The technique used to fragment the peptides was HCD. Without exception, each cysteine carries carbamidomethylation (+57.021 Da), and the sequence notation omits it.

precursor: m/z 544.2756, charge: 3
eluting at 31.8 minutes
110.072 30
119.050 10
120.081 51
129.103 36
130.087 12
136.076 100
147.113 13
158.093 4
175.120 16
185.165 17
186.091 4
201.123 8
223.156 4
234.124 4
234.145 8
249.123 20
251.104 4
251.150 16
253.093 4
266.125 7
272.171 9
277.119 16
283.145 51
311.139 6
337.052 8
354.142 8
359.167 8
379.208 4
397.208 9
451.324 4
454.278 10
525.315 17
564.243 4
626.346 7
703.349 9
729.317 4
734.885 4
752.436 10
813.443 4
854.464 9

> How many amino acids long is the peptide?
Length: 13 residues.

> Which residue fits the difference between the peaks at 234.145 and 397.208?
Delta = 163.063; match: tyrosine (Y) (residue mass 163.063).

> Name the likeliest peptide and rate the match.
YFEVTHDITKYSK (confidence 0.99)

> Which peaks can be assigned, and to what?
110.072 immonium H; 120.081 immonium F; 129.103 y(1)-H2O; 130.087 y(1)-NH3; 136.076 immonium Y; 147.113 y(1); 201.123 int. VT; 234.145 y(2); 249.123 int. FE-CO; 251.104 int. YS; 253.093 int. HD; 277.119 int. FE; 283.145 a(2); 311.139 b(2); 354.142 int. THD; 397.208 y(3); 626.346 y(5); 854.464 y(7)

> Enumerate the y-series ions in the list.
y1, y2, y3, y5 and y7.

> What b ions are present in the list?
b2.

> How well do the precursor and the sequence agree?
The calculated m/z comes out at 544.2752, for an error of +0.7 ppm.